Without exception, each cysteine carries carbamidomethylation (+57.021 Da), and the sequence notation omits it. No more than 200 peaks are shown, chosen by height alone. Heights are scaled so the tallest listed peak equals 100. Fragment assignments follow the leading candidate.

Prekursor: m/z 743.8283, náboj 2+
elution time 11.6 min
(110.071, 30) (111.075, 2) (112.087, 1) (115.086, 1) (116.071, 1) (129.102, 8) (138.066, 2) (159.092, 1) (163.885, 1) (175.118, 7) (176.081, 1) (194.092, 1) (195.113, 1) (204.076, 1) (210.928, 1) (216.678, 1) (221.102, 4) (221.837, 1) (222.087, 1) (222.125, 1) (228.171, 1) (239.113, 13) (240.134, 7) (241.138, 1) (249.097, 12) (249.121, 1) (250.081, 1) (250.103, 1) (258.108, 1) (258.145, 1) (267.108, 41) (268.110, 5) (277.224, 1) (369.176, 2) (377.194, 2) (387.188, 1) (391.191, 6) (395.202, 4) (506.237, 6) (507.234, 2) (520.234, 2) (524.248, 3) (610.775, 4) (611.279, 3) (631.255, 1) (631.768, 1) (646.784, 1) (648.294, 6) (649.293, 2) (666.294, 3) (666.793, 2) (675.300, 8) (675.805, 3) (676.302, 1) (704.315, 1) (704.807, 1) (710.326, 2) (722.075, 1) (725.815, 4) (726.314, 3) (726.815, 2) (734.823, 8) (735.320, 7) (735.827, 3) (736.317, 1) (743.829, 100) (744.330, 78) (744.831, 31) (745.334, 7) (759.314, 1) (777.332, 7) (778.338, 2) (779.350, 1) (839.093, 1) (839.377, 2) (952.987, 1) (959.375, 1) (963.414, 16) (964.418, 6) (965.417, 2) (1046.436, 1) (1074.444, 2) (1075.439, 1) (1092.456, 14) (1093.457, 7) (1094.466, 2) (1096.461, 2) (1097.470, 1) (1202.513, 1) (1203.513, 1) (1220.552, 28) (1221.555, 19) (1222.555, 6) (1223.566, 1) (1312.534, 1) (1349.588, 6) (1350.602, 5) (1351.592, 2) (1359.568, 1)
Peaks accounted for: 175.118: y1 | 391.191: y3 | 520.234: y4 | 648.294: y5 | 777.332: y6 | 963.414: y7 | 1092.456: y8 | 1220.552: y9 | 610.775: y9++ | 1349.588: y10 | 675.300: y10++ | 267.108: b2 | 395.202: b3 | 524.248: b4 | 710.326: b5 | 839.377: b6 | 1096.461: b8 | 1312.534: b10 | 759.314: y6-H2O | 1074.444: y8-H2O | 1203.513: y9-NH3 | 666.294: y10-H2O++ | 249.097: b2-H2O | 377.194: b3-H2O | 506.237: b4-H2O | 239.113: a2 | 734.823: prec-H2O++ | 743.829: prec++ | 240.134: internal EK-H2O | 258.108: internal EQ | 258.145: internal EK | 369.176: internal EKE-H2O | 387.188: internal EKE | 110.071: H immonium | 112.087: R-NH3 immonium | 159.092: W immonium | 111.075: H immonium isotope | 241.138: internal EK-H2O isotope | 250.103: b2-H2O isotope | 268.110: b2 isotope | 611.279: y9++ isotope | 649.293: y5 isotope | 666.793: y10-H2O++ isotope | 675.805: y10++ isotope | 676.302: y10++ 2nd isotope | 735.320: prec-H2O++ isotope | 735.827: prec-H2O++ 2nd isotope | 744.330: prec++ isotope | 744.831: prec++ 2nd isotope | 745.334: prec++ 3rd isotope | 778.338: y6 isotope | 964.418: y7 isotope | 965.417: y7 2nd isotope | 1075.439: y8-H2O isotope | 1093.457: y8 isotope | 1094.466: y8 2nd isotope | 1097.470: b8 isotope | 1221.555: y9 isotope | 1222.555: y9 2nd isotope | 1223.566: y9 3rd isotope | 1350.602: y10 isotope
Proposed peptides:
1) HEKEWEQESER - firm, 99%
Mods: none
Elemental formula: C62H91N19O24
Intensity explained: 93%
Bonds covered: 9 of 10
Taxon: Homo sapiens
Neutral mass: 1485.642 Da
Stretches of unproven order: S9-E10

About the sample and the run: This sample is of Homo sapiens origin. Sample details: strain: K562; treatment: none (nuclear proteome); extract: nuclear extract, FASP digest; method: label-free, SAX fractionation; fraction: SAX pH 4. The proteins were cleaved with trypsin. Fragmentation mode: HCD.